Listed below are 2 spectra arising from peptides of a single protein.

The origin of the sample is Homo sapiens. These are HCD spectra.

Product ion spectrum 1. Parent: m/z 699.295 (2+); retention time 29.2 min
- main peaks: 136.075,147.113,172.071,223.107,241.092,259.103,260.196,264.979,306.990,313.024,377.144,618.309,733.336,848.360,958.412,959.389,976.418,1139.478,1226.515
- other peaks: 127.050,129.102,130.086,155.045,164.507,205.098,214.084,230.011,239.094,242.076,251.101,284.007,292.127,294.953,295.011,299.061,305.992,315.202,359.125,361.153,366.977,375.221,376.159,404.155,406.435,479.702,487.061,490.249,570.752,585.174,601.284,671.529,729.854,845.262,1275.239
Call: GNSYQDDQDDLK 99%
Assignments:
| m/z | ion |
|---|---|
| 129.102 | y1-H2O |
| 130.086 | y1-NH3 |
| 136.075 | imm. Y |
| 147.113 | y1 |
| 155.045 | b2-NH3 |
| 172.071 | b2 |
| 223.107 | int. SY-CO |
| 241.092 | b3-H2O |
| 242.076 | b3-NH3 |
| 251.101 | int. SY |
| 259.103 | b3 |
| 260.196 | y2 |
| 292.127 | int. YQ |
| 375.221 | y3 |
| 404.155 | b4-H2O |
| 479.702 | y8-H2O²⁺ |
| 490.249 | y4 |
| 601.284 | y5-NH3 |
| 618.309 | y5 |
| 733.336 | y6 |
| 848.360 | y7 |
| 958.412 | y8-H2O |
| 959.389 | y8-NH3 |
| 976.418 | y8 |
| 1139.478 | y9 |
| 1226.515 | y10 |

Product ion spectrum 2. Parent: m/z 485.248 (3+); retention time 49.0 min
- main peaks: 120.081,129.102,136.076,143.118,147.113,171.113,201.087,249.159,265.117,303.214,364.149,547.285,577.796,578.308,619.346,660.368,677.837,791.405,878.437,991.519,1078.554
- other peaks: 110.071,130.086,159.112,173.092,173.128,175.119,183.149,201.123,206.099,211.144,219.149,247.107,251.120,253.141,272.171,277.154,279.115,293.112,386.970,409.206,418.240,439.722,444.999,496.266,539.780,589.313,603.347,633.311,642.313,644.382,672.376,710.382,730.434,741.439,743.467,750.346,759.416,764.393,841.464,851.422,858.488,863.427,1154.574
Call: VAEYLSMLEDRK 99%
Assignments:
| m/z | ion |
|---|---|
| 129.102 | y1-H2O |
| 130.086 | y1-NH3 |
| 136.076 | imm. Y |
| 143.118 | a2 |
| 147.113 | y1 |
| 171.113 | b2 |
| 173.092 | int. AE-CO |
| 173.128 | int. LS-CO |
| 201.087 | int. AE |
| 201.123 | int. LS |
| 249.159 | int. YL-CO |
| 265.117 | int. EY-CO |
| 277.154 | int. YL |
| 293.112 | int. EY |
| 303.214 | y2 |
| 364.149 | int. AEY |
| 418.240 | y3 |
| 439.722 | y7²⁺ |
| 496.266 | y8²⁺ |
| 547.285 | y4 |
| 577.796 | y9²⁺ |
| 633.311 | y10-H2O²⁺ |
| 642.313 | y10²⁺ |
| 660.368 | y5 |
| 677.837 | y11²⁺ |
| 791.405 | y6 |
| 878.437 | y7 |
| 991.519 | y8 |

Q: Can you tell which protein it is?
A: Dedicator of cytokinesis protein 7 (DOCK7, Q96N67).